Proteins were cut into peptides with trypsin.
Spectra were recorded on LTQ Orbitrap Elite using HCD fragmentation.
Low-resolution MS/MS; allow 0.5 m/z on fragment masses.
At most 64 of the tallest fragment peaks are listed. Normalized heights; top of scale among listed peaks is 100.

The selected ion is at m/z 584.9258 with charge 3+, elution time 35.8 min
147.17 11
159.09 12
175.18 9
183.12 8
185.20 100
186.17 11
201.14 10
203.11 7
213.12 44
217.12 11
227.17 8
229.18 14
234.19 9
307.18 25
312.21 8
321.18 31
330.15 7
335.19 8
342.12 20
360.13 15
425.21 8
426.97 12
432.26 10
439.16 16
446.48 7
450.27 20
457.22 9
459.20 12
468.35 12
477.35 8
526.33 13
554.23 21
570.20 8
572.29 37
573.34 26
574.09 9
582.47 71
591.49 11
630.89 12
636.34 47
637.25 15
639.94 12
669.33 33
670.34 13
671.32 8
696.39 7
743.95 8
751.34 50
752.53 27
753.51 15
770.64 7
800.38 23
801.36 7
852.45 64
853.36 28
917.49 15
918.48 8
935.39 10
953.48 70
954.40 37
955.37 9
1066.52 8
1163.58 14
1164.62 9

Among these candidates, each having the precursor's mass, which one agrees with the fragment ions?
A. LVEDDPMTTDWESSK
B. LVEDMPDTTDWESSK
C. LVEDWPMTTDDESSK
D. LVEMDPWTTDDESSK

A
b and y ions matched to peaks: 18 for A, 15 for B, 8 for C and 7 for D.

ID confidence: 99%
Labelled peaks:
mz,ion
147.17,y1
159.09,W immonium
185.20,a2
213.12,b2
217.12,y2-NH3
229.18,b4^2
234.19,y2
321.18,y3
335.19,b6^2
342.12,b3
426.97,y7^2
432.26,y4-H2O
439.16,b4-H2O
450.27,y4
457.22,b4
468.35,y8-H2O^2
477.35,y8^2
554.23,b5-H2O
572.29,b5
582.47,y10-H2O^2
591.49,y10^2
636.34,y5
637.25,y5+i
639.94,y11-H2O^2
669.33,b6
670.34,b6+i
751.34,y6
752.53,y6+i
800.38,b7
801.36,b7+i
852.45,y7
853.36,y7+i
935.39,y8-H2O
953.48,y8
954.40,y8+i
1066.52,y9-H2O